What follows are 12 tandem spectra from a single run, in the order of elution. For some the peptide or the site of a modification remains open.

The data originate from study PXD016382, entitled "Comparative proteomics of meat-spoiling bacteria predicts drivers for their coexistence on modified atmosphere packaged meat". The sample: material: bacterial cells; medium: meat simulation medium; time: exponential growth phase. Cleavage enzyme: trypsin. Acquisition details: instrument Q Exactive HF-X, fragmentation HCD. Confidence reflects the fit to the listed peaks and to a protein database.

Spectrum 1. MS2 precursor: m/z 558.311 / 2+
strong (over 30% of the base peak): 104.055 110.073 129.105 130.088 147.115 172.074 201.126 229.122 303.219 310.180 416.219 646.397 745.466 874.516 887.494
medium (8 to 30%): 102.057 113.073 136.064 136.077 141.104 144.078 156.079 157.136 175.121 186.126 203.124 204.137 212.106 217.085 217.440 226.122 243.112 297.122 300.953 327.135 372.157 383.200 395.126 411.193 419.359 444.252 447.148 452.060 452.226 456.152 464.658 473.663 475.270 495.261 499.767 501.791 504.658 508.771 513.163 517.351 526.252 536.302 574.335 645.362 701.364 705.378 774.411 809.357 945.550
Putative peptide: VEIETKPN[Deamidated]GK
Probability: 95%
Interpreted peaks: 102.057 = Imm-E, 129.105 = y1-18, 130.088 = y1-17, 147.115 = y1, 186.126 = y2-18, 201.126 = a2, 204.137 = y2, 229.122 = b2, 416.219 = y4, 444.252 = y8^2+, 499.767 = y9-18^2+, 508.771 = y9^2+, 645.362 = y6, 774.411 = y7, 887.494 = y8

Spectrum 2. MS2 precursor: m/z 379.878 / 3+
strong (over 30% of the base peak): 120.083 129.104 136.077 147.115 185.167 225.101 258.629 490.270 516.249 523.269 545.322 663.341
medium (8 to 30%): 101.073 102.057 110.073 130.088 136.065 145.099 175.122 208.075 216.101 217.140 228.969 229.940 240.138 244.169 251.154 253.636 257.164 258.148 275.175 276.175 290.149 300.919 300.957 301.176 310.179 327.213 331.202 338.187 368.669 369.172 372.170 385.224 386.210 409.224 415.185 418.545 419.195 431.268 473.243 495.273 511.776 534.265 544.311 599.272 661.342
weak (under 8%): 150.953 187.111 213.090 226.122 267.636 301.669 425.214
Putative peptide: FKEELSQQK with an M+1 precursor
Probability: 99%
Interpreted peaks: 101.073 = Imm-Q, 102.057 = Imm-E, 120.083 = Imm-F, 129.104 = y1-18, 130.088 = y1-17, 147.115 = y1, 257.164 = y2-18, 258.148 = y2-17, 258.629 = b4-18^2+, 267.636 = b4^2+, 275.175 = y2, 276.175 = b2, 385.224 = y3-18, 386.210 = y3-17, 473.243 = y4-17, 490.270 = y4, 495.273 = y8^2+, 516.249 = b4-18, 534.265 = b4

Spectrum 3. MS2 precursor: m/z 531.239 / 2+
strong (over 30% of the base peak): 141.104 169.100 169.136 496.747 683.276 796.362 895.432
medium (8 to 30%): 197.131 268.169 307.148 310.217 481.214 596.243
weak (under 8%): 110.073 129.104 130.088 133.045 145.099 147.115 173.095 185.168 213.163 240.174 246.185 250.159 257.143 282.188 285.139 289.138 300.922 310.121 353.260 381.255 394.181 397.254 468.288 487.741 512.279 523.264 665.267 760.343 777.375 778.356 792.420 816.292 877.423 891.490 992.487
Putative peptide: no peptide assigned

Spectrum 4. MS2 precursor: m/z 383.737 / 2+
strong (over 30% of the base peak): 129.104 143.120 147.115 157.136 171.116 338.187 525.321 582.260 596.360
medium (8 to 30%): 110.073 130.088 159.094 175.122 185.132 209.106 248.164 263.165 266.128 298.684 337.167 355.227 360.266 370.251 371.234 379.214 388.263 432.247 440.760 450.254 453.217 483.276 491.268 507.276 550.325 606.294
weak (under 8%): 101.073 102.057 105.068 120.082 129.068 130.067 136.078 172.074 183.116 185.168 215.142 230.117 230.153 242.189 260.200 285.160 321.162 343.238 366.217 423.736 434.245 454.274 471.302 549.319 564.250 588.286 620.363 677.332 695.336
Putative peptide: GLAHQIK
Probability: 99%
Interpreted peaks: 101.073 = Imm-Q, 110.073 = Imm-H, 129.104 = y1-18, 130.088 = y1-17, 143.120 = a2, 147.115 = y1, 171.116 = b2, 242.189 = y2-18, 260.200 = y2, 263.165 = y4^2+, 298.684 = y5^2+, 337.167 = int(AHQ), 355.227 = y6^2+, 370.251 = y3-18, 371.234 = y3-17, 379.214 = b4, 388.263 = y3, 450.254 = int(LAHQ), 507.276 = b5, 525.321 = y4, 596.360 = y5, 620.363 = b6

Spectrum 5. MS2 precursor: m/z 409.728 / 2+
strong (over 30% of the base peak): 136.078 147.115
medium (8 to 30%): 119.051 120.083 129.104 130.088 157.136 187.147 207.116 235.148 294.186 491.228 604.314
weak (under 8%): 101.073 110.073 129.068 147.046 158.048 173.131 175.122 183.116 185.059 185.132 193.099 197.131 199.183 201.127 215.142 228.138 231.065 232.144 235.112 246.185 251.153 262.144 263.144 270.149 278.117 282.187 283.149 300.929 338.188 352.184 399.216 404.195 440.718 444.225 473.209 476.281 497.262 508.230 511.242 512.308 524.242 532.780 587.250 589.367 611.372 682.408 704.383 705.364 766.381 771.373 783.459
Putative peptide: LTLSGN[Deamidated]GR
Probability: 85%
Interpreted peaks: 175.122 = y1, 187.147 = a2, 197.131 = b2-18, 215.142 = b2, 232.144 = y2, 404.195 = y4, 491.228 = y5, 604.314 = y6, 705.364 = y7

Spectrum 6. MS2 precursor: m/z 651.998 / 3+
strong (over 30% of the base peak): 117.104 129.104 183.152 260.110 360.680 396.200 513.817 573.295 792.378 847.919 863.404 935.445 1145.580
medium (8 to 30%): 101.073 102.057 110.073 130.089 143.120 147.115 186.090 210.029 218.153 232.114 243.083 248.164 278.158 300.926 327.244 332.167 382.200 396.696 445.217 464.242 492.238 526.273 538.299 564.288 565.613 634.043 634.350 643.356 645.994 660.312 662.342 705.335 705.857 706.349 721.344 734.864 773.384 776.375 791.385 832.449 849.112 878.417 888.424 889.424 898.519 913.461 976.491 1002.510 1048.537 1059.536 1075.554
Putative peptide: QGTSAVHGAPLGSEGIS[Formyl]ETK
Probability: 55%
Other contenders: QGTSAVHGAPLGS[Formyl]EGISETK 25%
The peaks do not settle the modification site.
Interpreted peaks (top candidate): 101.073 = a1, 102.057 = Imm-E, 110.073 = Imm-H, 129.104 = y1-18, 130.089 = y1-17, 147.115 = y1, 186.090 = b2, 248.164 = y2, 332.167 = b7-18^2+, 360.680 = b8-18^2+, 396.200 = y7^2+, 396.696 = b9-17^2+, 445.217 = b10-17^2+, 492.238 = y4, 526.273 = b6-18, 564.288 = y11-18^2+, 573.295 = y11^2+, 645.994 = prec-18^3+, 662.342 = y6, 705.857 = y14^2+, 721.344 = b8-17, 773.384 = y7-18, 791.385 = y7, 792.378 = b9-17, 878.417 = y8, 889.424 = b10-17, 913.461 = y19^2+, 935.445 = y9, 1002.510 = b11-17, 1048.537 = y10, 1059.536 = b12-17, 1145.580 = y11

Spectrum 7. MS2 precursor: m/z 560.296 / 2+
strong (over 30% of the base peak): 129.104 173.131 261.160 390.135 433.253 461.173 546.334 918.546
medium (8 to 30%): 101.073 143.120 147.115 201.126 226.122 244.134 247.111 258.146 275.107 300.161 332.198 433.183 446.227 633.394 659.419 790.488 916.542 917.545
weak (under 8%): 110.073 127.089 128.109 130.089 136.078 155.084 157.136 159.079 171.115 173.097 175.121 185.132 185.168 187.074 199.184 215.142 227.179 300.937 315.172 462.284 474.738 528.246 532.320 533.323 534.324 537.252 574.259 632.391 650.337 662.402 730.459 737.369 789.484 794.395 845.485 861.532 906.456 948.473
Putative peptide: [Glu->pyro-Glu]-EYDALITANK
Probability: 75%
Interpreted peaks: 129.104 = y1-18, 130.089 = y1-17, 136.078 = Imm-Y, 147.115 = y1, 244.134 = y2-17, 247.111 = a2, 261.160 = y2, 275.107 = b2, 300.161 = int(DAL), 315.172 = y3-17, 332.198 = y3, 390.135 = b3, 461.173 = b4, 546.334 = y5, 574.259 = b5, 659.419 = y6, 730.459 = y7, 845.485 = y8

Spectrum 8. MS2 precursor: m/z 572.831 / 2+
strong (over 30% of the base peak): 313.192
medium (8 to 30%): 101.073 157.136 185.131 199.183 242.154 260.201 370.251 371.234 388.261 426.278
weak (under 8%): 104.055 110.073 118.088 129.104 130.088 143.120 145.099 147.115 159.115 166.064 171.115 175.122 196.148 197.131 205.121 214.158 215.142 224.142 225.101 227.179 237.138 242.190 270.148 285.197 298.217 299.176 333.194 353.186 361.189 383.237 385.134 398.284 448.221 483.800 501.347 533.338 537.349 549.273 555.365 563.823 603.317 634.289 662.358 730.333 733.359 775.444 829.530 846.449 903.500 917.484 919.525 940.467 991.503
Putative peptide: QLQLLTN[Deamidated]SAR
Probability: 90%
Interpreted peaks: 101.073 = a1, 175.122 = y1, 214.158 = a2, 224.142 = b2-18, 242.154 = b2, 333.194 = y3, 353.186 = b3-17, 448.221 = y4, 549.273 = y5, 563.823 = prec-18^2+, 662.358 = y6, 775.444 = y7, 903.500 = y8

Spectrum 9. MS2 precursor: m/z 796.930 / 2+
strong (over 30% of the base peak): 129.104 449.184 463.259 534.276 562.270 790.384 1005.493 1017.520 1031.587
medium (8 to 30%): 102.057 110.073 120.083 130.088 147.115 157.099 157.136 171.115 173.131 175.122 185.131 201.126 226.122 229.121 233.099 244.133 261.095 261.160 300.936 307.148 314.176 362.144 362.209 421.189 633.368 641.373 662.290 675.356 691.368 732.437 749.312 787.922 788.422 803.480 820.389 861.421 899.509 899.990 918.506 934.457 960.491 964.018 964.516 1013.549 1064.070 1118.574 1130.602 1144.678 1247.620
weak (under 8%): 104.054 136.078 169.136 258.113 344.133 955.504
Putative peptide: EAE[Dehydrated]HILDAVGITTNK
Probability: 45%
Other contenders: E[Dehydrated]AEHILDAVGITTNK 45%
The peaks do not settle the modification site.
Interpreted peaks (top candidate): 102.057 = a1, 110.073 = Imm-H, 129.104 = y1-18, 130.088 = y1-17, 147.115 = y1, 157.099 = int(VG), 171.115 = int(AV), 201.126 = int(LD-28), 229.121 = int(LD), 244.133 = y2-17, 261.160 = y2, 362.209 = y3, 421.189 = a4, 449.184 = b4, 463.259 = y4, 534.276 = a5, 562.270 = b5, 633.368 = y6, 641.373 = y12^2+, 675.356 = b6, 732.437 = y7, 787.922 = prec-18^2+, 788.422 = prec-17^2+, 790.384 = b7, 803.480 = y8, 861.421 = b8, 918.506 = y9, 960.491 = b9, 1017.520 = b10, 1031.587 = y10, 1130.602 = b11, 1144.678 = y11

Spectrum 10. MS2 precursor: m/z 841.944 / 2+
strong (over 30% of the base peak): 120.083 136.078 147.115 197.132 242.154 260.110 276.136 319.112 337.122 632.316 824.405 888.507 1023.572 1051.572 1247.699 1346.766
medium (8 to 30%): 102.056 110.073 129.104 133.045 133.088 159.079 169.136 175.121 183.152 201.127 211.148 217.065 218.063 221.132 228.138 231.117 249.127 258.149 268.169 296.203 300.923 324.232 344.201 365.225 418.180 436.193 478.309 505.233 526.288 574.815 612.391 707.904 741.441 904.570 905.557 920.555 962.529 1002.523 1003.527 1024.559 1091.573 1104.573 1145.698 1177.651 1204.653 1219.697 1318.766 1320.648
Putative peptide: RATLAVEFYPVVC[Carbamidomethyl]GT
Probability: 90%
Interpreted peaks: 102.056 = y1-18, 120.083 = Imm-F, 133.045 = Imm-C(cam), 136.078 = Imm-Y, 159.079 = y2-18, 296.203 = int(PVV), 319.112 = y3-18, 337.122 = y3, 418.180 = y4-18, 436.193 = y4, 526.288 = b9^2+, 574.815 = b10^2+, 612.391 = b6, 632.316 = y6, 741.441 = b7, 888.507 = b8, 1023.572 = a9, 1051.572 = b9, 1219.697 = a11, 1247.699 = b11, 1318.766 = a12, 1346.766 = b12

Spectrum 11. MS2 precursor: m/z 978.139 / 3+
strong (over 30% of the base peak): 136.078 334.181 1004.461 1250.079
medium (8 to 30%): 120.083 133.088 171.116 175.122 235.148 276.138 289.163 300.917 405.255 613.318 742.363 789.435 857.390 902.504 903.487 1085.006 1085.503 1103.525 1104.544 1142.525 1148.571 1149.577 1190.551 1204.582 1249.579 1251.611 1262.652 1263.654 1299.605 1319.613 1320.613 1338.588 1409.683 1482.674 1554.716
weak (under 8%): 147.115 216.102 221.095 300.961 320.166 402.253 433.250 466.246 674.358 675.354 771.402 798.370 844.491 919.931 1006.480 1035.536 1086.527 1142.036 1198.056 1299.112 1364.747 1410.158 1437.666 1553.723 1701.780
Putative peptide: IGYVSQNPAYHFAYDTVFDEFYQR with an M+2 precursor
Probability: 90%
Other contenders: IGYVSQN[Deamidated]PAYHFAYDTVFDEFYQR with an M+1 precursor 5%
The 1 Da shift has two readings: isotope or deamidation.
Interpreted peaks (top candidate): 120.083 = Imm-F, 136.078 = Imm-Y, 171.116 = b2, 175.122 = y1, 216.102 = int(SQ), 221.095 = int(GY), 320.166 = int(GYV), 334.181 = b3, 405.255 = a4, 433.250 = b4, 466.246 = y3, 613.318 = y4, 742.363 = y5, 857.390 = y6, 1004.461 = y7, 1085.006 = y17^2+, 1085.503 = y17^2+ isotope, 1103.525 = y8, 1142.036 = y18^2+, 1204.582 = y9, 1249.579 = y20^2+, 1250.079 = y20^2+ isotope, 1299.112 = y21^2+, 1299.605 = y21^2+ isotope, 1319.613 = y10, 1320.613 = y10 isotope, 1482.674 = y11, 1553.723 = y12, 1554.716 = y12 isotope

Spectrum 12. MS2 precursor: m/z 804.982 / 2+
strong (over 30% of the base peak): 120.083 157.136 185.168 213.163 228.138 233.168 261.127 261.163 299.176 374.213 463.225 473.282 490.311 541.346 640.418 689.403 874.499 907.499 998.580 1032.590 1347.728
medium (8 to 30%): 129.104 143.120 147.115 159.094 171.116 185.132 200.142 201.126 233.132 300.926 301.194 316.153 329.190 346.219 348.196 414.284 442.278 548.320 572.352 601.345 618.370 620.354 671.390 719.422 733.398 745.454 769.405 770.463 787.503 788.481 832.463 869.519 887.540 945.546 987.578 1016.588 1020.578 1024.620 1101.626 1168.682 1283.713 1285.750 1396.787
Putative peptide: LVLDGIE[Dehydrated]VVGSLVGTR
Probability: 20%
Other contenders: LVLDGIEVVGSLVGT[Dehydrated]R 10%; LVLDGIEVVGS[Dehydrated]LVGTR 5%
The peaks do not settle the modification site.
Interpreted peaks (top candidate): 185.168 = a2, 213.163 = b2, 671.390 = y7-18, 689.403 = y7, 770.463 = y8-18, 887.540 = y9, 998.580 = y10, 1168.682 = y12, 1283.713 = y13, 1396.787 = y14